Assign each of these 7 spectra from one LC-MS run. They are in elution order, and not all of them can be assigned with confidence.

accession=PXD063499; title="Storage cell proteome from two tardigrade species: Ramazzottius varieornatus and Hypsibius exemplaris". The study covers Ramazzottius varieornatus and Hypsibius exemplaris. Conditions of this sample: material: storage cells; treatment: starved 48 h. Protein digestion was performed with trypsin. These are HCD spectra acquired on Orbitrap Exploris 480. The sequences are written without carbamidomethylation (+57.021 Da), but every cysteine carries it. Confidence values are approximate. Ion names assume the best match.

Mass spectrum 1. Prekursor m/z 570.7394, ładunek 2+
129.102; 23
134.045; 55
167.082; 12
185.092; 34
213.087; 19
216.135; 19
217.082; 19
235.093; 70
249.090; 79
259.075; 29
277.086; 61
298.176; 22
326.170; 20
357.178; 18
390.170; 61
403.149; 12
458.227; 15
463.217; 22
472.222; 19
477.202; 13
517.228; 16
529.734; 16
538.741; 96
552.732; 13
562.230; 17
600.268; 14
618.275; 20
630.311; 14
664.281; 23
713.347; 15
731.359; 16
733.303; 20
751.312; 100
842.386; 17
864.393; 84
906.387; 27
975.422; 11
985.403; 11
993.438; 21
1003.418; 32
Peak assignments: y1 at 134.045 | y2 at 235.093 | y6 at 664.281 | y7 at 751.312 | y8 at 864.393 | y9 at 993.438 | b2 at 277.086 | b3 at 390.170 | b4 at 477.202 | b8 at 906.387 | y2-H2O at 217.082 | y7-H2O at 733.303 | y9-H2O at 975.422 | b2-CH4SO at 213.087 | b2-H2O at 259.075 | b3-CH4SO at 326.170 | b7-CH4SO at 713.347 | b8-CH4SO at 842.386 | a2 at 249.090 | p-CH4SO 2+ at 538.741 | p-NH3 2+ at 562.230 | int SK at 216.135 | int GDET at 403.149
First choice: M[+15.9949]EISKGDETD, probability 99%

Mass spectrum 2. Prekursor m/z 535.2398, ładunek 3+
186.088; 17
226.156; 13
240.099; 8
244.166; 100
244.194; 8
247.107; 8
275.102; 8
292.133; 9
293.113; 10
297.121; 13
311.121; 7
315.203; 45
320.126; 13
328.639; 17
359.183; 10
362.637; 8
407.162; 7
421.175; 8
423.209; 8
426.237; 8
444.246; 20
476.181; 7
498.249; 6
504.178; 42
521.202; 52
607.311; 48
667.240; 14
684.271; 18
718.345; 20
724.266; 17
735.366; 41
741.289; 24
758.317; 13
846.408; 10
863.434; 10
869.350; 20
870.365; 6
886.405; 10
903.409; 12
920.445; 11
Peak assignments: y2 at 244.166 | y3 at 315.203 | y4 at 444.246 | y5 at 607.311 | y6 at 735.366 | y7 at 863.434 | y8 at 920.445 | b2 at 292.133 | b3 at 407.162 | b4 at 521.202 | b5 at 684.271 | b6 at 741.289 | b7 at 869.350 | y2-H2O at 226.156 | y4-H2O at 426.237 | y6-NH3 at 718.345 | y6-H2O 2+ at 359.183 | y7-NH3 at 846.408 | y7-H2O 2+ at 423.209 | b2-NH3 at 275.102 | b4-NH3 at 504.178 | b5-NH3 at 667.240 | b6-NH3 at 724.266 | b6-NH3 2+ at 362.637 | int GQ at 186.088 | int YE at 293.113 | int QYE at 421.175
First choice: KM[+31.9898]DNYGQQYEAPK, probability 90%

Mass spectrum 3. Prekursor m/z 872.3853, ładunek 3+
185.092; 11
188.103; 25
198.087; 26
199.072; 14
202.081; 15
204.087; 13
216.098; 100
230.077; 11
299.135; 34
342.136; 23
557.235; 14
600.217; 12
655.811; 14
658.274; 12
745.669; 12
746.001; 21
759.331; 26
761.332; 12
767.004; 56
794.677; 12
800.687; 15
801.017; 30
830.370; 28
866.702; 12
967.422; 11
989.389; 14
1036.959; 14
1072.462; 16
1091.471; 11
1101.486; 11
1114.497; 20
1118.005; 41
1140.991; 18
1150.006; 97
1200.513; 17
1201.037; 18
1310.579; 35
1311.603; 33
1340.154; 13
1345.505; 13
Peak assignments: y3 at 342.136 | y5 at 557.235 | y7 at 759.331 | y8 at 830.370 | y9 at 967.422 | y10 at 1114.497 | y12 2+ at 655.811 | y18 2+ at 1036.959 | y19 2+ at 1101.486 | y20 2+ at 1150.006 | y20 3+ at 767.004 | y21 2+ at 1200.513 | y21 3+ at 800.687 | b2 at 216.098 | b6 at 658.274 | y20-CH4SO 2+ at 1118.005 | y20-H2O 2+ at 1140.991 | b2-H2O at 198.087 | b2-NH3 at 199.072 | b3-H2O at 299.135 | a2 at 188.103 | p-NH3 3+ at 866.702 | int PEDEE at 600.217 | y21 3+ M+1 at 801.017
First choice: NTTPEDEEM[+15.9949]NKPVFHATTSQGEH, probability 99%

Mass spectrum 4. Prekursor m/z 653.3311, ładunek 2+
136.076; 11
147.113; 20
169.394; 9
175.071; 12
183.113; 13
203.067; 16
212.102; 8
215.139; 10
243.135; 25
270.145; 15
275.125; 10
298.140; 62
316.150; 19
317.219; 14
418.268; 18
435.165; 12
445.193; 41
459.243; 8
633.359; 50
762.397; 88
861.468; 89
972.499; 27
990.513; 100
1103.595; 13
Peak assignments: y1 at 147.113 | y3 at 317.219 | y4 at 418.268 | y6 at 633.359 | y7 at 762.397 | y8 at 861.468 | y9 at 990.513 | y10 at 1103.595 | b2 at 203.067 | b3 at 316.150 | b4 at 445.193 | y9-H2O at 972.499 | b3-H2O at 298.140 | a2 at 175.071 | int IE-CO at 215.139 | int IE at 243.135
First choice: DSIEVESQTGIK, probability 99%

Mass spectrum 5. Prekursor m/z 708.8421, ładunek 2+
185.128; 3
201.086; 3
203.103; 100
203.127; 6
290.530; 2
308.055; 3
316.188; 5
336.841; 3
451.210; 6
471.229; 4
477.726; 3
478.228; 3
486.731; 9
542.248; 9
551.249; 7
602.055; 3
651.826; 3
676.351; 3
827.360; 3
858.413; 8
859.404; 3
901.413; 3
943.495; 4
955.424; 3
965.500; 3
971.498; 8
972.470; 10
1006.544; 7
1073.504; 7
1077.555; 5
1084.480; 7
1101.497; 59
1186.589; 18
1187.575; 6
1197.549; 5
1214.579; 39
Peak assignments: y2 at 203.103 | y3 at 316.188 | b4 at 471.229 | b8 at 901.413 | b8 2+ at 451.210 | b9 at 972.470 | b9 2+ at 486.731 | b10 at 1101.497 | b10 2+ at 551.249 | b11 at 1214.579 | b7-NH3 at 827.360 | b9-NH3 at 955.424 | b9-H2O 2+ at 477.726 | b10-NH3 at 1084.480 | b10-H2O 2+ at 542.248 | b11-NH3 at 1197.549 | a10 at 1073.504 | a11 at 1186.589 | int AE at 201.086 | b9-H2O 2+ M+1 at 478.228
First choice: QDARPEFGAELPS, probability 85%

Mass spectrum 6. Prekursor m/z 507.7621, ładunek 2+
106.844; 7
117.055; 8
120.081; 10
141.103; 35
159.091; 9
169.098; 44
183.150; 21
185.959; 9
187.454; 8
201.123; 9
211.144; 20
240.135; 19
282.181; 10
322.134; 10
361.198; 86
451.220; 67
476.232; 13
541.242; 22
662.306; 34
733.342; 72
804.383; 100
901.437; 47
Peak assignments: y2 at 361.198 | y3 at 476.232 | y4 at 662.306 | y5 at 733.342 | y6 at 804.383 | y7 at 901.437 | y7 2+ at 451.220 | b2 at 211.144 | b3 at 282.181 | a2 at 183.150 | int PA-CO at 141.103 | int PA at 169.098 | int PAA at 240.135 | int PAAWD at 541.242 | imm W at 159.091
First choice: LPAAWDWR, probability 99%

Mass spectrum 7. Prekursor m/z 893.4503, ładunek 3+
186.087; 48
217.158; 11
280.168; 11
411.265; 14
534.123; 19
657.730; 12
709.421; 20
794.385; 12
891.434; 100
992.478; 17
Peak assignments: y7 at 794.385 | y8 at 891.434 | y9 at 992.478 | b2 at 186.087 | b7 at 709.421
First choice: ANIPSLIILDTSDSGSTTPFSDNGVR picked at isotope +1, probability 60%